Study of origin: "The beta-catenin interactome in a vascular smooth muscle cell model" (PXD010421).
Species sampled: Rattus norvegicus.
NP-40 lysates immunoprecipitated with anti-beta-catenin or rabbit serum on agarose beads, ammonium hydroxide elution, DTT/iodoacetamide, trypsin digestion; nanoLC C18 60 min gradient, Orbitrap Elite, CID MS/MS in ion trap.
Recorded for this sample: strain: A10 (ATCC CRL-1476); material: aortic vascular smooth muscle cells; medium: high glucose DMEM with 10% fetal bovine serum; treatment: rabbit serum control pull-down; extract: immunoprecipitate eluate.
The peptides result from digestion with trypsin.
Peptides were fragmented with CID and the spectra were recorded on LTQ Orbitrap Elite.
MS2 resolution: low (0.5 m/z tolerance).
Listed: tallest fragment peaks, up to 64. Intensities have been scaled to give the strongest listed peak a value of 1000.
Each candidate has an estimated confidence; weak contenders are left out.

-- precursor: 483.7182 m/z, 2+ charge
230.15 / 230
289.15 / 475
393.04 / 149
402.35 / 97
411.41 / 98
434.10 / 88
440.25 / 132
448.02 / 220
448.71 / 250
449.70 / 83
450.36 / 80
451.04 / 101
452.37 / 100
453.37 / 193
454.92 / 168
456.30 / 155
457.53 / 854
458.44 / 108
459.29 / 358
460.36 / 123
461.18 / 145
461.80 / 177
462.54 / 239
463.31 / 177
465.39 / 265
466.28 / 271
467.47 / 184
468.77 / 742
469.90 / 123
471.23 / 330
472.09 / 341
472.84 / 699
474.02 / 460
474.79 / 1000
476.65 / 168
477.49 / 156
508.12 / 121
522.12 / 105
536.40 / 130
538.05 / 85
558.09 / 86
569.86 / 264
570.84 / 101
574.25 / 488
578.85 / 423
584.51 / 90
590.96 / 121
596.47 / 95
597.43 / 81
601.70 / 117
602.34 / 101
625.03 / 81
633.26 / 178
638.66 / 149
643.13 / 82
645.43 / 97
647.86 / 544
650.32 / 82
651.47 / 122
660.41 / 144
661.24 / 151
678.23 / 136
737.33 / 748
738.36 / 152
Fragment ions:
y3: 289.15
y4: 402.35
y5: 459.29
y6: 574.25
y7: 737.33
b3: 393.04
b4: 508.12
b6: 678.23
b2 or y5²⁺: 230.15
precursor-H2O²⁺: 474.79
y5 iso1: 460.36
y7 iso1: 738.36
Possible peptides:
1. (cam)-GDYDGIGGR: toss-up
2. GD(cam)YDGIGGR: long shot
Too few site-determining ions to place the modification firmly.